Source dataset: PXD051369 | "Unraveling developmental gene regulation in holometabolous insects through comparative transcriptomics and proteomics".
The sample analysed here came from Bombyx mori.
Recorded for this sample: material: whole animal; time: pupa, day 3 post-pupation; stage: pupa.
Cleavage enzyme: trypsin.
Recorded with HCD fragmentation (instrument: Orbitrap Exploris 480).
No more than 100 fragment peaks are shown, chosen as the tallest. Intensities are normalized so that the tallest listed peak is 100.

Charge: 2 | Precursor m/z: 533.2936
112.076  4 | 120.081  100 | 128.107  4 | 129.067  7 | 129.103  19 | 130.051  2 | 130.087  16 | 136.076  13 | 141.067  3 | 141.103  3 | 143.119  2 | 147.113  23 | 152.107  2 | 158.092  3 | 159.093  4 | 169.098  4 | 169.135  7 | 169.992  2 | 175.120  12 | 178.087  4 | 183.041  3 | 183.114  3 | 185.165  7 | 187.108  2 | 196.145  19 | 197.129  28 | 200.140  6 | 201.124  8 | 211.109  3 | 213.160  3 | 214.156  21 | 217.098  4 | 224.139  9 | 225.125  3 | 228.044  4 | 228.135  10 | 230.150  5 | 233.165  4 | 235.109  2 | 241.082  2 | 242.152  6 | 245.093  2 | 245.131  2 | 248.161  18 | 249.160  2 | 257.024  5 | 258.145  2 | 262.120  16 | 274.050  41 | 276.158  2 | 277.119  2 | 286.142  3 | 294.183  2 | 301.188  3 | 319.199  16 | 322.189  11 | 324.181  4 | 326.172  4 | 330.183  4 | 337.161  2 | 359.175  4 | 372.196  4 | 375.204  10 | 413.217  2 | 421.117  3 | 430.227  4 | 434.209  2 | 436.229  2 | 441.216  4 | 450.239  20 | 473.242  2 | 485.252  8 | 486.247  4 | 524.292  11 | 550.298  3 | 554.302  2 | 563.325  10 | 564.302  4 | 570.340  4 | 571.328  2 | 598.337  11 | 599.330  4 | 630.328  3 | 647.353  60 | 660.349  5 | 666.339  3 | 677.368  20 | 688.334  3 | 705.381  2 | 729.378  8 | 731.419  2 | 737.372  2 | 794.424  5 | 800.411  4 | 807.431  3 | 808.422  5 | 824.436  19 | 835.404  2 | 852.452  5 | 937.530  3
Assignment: QLFNIMATK
Assignment confidence: 0.99
Mods: none | Formula: C48H80N12O13S | Calculated monoisotopic mass: 1064.5689 Da | Mass error: +3.6 ppm | Share of listed intensity explained: 50% | Cleavages seen: 7 of 8 | Source protein: Uridine 5'-monophosphate synthase (692850, Q2F642) | Organism: Bombyx mori | Neutral mass: 1064.573 Da
Fragment assignments: 120.08 is immonium F, 147.11 is y(1), 214.16 is a(2), 677.37 is y(6), 450.24 is y(4), 824.44 is y(7), 129.10 is y(1)-H2O, 248.16 is y(2), 262.12 is internal FN, 319.20 is y(3), 130.09 is y(1)-NH3, 598.34 is b(5)-H2O, 524.29 is precursor-H2O^2, 563.33 is y(5), 228.14 is internal NI, 375.20 is internal LFN, 224.14 is b(2)-H2O, 485.25 is b(4)-H2O, 729.38 is b(6)-H2O, 242.15 is b(2), 200.14 is internal NI-CO, 230.15 is y(2)-H2O, 330.18 is y(6)-H2O^2, 800.41 is b(7)-H2O, 372.20 is b(3)-NH3, 359.18 is internal NIM, 225.13 is b(2)-NH3, 301.19 is y(3)-H2O, 245.13 is internal IM